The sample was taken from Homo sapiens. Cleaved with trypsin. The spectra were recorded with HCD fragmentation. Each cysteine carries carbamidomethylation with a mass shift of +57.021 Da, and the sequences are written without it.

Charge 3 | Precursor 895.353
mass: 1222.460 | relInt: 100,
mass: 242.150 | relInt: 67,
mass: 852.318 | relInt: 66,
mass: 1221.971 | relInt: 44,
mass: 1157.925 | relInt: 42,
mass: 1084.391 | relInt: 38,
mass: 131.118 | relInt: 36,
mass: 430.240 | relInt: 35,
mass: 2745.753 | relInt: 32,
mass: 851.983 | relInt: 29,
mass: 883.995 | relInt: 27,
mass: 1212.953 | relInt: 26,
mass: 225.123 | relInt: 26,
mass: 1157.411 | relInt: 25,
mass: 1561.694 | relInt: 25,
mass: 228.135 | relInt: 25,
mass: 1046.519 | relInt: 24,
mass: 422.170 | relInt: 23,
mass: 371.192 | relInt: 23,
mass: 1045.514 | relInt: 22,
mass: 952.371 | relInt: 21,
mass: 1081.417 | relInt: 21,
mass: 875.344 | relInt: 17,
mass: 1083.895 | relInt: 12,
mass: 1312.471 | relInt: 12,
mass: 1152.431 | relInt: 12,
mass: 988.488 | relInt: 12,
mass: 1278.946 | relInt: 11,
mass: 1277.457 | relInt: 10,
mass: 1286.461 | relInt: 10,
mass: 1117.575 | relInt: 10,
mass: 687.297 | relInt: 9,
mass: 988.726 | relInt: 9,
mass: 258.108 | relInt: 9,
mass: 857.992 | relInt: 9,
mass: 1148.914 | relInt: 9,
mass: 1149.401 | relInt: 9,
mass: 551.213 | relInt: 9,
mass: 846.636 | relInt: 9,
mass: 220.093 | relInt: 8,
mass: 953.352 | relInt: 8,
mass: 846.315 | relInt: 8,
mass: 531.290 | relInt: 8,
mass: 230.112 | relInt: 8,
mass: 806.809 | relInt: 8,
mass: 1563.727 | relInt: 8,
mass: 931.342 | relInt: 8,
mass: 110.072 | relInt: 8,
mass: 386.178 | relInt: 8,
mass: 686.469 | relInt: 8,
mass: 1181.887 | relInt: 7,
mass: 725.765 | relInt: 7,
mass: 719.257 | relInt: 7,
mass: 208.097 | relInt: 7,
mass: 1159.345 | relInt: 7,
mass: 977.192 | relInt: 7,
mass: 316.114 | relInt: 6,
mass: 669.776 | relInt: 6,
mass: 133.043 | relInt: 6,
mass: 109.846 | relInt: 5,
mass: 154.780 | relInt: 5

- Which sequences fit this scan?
  IQEFCEQHYHCAEGSQEECDK
Confidence: 0.99

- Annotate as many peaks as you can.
  110.07 [Imm-H], 133.04 [Imm-C(cam)], 225.12 [b2-NH3], 242.15 [b2], 258.11 [int(AEG)], 371.19 [b3], 422.17 [y3], 551.21 [y4], 806.81 [y13^2], 875.34 [y14^2], 952.37 [y8], 1081.42 [y9], 1083.90 [y17^2], 1148.91 [y18-NH3^2], 1152.43 [y10], 1157.41 [y18^2], 1212.95 [y19-H2O^2], 1221.97 [y19^2], 1277.46 [y20-NH3^2], 1312.47 [y11]